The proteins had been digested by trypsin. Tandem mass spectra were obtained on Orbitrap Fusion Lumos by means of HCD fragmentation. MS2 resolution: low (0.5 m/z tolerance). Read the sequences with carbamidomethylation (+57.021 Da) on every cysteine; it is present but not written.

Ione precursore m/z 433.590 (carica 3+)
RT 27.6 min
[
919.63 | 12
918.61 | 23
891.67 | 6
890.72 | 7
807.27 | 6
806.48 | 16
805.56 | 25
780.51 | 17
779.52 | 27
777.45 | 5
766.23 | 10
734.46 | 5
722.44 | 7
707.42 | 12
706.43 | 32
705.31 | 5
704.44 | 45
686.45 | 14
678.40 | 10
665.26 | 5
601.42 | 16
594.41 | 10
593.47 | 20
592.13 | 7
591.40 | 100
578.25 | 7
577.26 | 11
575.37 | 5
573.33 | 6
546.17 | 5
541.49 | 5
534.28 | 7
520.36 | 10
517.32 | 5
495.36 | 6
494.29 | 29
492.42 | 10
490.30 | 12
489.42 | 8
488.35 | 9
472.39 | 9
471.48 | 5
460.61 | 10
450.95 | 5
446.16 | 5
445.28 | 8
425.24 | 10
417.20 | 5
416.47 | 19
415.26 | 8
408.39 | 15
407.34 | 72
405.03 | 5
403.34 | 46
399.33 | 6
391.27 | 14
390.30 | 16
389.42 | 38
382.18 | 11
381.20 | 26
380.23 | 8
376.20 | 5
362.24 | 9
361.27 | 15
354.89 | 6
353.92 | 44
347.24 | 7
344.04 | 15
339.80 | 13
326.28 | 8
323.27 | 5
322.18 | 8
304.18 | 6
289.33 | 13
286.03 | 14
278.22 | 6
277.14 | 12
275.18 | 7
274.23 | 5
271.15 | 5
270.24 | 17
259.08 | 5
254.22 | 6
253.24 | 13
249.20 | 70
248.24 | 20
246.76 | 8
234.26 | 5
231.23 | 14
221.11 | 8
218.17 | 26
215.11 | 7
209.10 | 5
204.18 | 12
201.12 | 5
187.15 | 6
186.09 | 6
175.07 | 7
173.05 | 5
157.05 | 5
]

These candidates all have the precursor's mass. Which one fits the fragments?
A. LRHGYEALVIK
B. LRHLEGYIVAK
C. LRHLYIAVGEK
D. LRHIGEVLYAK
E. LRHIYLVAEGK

D fits best. For the b and y ions, the match counts are 7 for A, 12 for B, 8 for C, 20 for D and 8 for E.

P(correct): 0.99
Identified fragments: b3 = 407.34, b7^2+ = 403.34, b6^2+ = 353.92, b6 = 706.43, y4 = 494.29, y7 = 779.52, y3 = 381.20, y2 = 218.17, b7 = 805.56, b8 = 918.61, y5 or y10^2+ = 593.47, b2 = 270.24, y7 isotope = 780.51, b7 isotope = 806.48, b3 isotope = 408.39, b5^2+ = 289.33, b2-NH3 = 253.24, b3^2+ = 204.18, b6 isotope = 707.42, b8 isotope = 919.63, a4 = 492.42, b4 = 520.36, y6 = 722.44, y4 isotope = 495.36, b9^2+ = 541.49